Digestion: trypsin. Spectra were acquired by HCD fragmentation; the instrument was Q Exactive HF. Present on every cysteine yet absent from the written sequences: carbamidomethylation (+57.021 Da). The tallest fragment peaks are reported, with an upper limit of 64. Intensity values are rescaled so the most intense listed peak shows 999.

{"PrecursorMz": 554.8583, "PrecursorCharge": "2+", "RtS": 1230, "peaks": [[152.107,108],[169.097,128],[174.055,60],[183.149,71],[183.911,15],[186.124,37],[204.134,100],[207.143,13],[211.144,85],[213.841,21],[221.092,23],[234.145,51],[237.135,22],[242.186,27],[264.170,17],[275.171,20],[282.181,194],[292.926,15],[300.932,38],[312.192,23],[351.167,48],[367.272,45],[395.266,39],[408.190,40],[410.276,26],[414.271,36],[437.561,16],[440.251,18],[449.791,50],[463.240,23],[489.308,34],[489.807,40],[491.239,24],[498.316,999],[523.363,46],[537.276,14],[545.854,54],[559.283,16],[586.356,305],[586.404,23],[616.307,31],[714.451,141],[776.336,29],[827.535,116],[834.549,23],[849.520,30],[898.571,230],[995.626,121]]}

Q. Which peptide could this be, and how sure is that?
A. IPALKPK[hydroxyisobutyryl]QK
Conf.: 0.90

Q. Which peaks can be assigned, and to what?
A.
275.171 → y2
489.308 → y3
586.356 → y4
714.451 → y5
827.535 → y6
414.271 → y6^2+
898.571 → y7
449.791 → y7^2+
995.626 → y8
498.316 → y8^2+
211.144 → b2
282.181 → b3
395.266 → b4
523.363 → b5
834.549 → b7
489.807 → y8-NH3^2+
264.170 → b3-H2O
183.149 → a2
367.272 → a4
545.854 → precursor-H2O^2+
169.097 → int. PA
242.186 → int. LK
312.192 → int. PK[hydroxyisobutyryl]
410.276 → int. PALK
440.251 → int. PK[hydroxyisobutyryl]Q

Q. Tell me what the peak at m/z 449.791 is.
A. That peak, m/z 449.791, is y7^2+: the last 7 residues (ALKPKQK), charge 2+.